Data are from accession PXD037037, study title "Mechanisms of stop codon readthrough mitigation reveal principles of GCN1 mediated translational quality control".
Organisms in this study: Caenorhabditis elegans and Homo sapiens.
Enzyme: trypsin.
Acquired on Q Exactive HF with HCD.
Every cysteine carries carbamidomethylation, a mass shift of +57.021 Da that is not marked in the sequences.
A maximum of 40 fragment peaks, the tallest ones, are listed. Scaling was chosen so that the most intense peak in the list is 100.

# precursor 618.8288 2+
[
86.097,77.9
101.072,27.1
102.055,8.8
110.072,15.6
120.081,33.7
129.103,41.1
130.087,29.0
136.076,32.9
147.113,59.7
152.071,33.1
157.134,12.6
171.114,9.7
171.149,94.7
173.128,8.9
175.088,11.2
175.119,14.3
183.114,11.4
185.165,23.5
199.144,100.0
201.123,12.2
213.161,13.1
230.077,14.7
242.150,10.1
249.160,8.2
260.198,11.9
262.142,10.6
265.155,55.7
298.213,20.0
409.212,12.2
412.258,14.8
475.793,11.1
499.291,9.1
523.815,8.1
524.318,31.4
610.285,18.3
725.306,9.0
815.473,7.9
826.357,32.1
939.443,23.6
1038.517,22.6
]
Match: VVVLTDSNFDK (prob. 99%)
PTMs: none
Molecular formula: C55H89N13O19
Theoretical neutral mass: 1235.6398 Da
Error: +2.6 ppm
Bond coverage: 8 of 10
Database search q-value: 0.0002
From protein: protein disulfide-isomerase (CELE_Y49E10.4, Q9XTU8)
Protein positions: 156-166
Taxon: Caenorhabditis elegans
Neutral mass: 1235.643 Da
Peak labels:
[
86.097,77.9 (imm L/I)
101.072,27.1 (n/a)
102.055,8.8 (n/a)
110.072,15.6 (n/a)
120.081,33.7 (imm F)
129.103,41.1 (y1-H2O)
130.087,29.0 (y1-NH3)
136.076,32.9 (n/a)
147.113,59.7 (y1)
152.071,33.1 (n/a)
157.134,12.6 (n/a)
171.114,9.7 (n/a)
171.149,94.7 (a2)
173.128,8.9 (n/a)
175.088,11.2 (n/a)
175.119,14.3 (n/a)
183.114,11.4 (n/a)
185.165,23.5 (int(VL-CO))
199.144,100.0 (b2)
201.123,12.2 (n/a)
213.161,13.1 (int(VL))
230.077,14.7 (n/a)
242.150,10.1 (n/a)
249.160,8.2 (n/a)
260.198,11.9 (n/a)
262.142,10.6 (y2)
265.155,55.7 (n/a)
298.213,20.0 (b3)
409.212,12.2 (y3)
412.258,14.8 (n/a)
475.793,11.1 (n/a)
499.291,9.1 (n/a)
523.815,8.1 (n/a)
524.318,31.4 (n/a)
610.285,18.3 (y5)
725.306,9.0 (y6)
815.473,7.9 (n/a)
826.357,32.1 (y7)
939.443,23.6 (y8)
1038.517,22.6 (y9)
]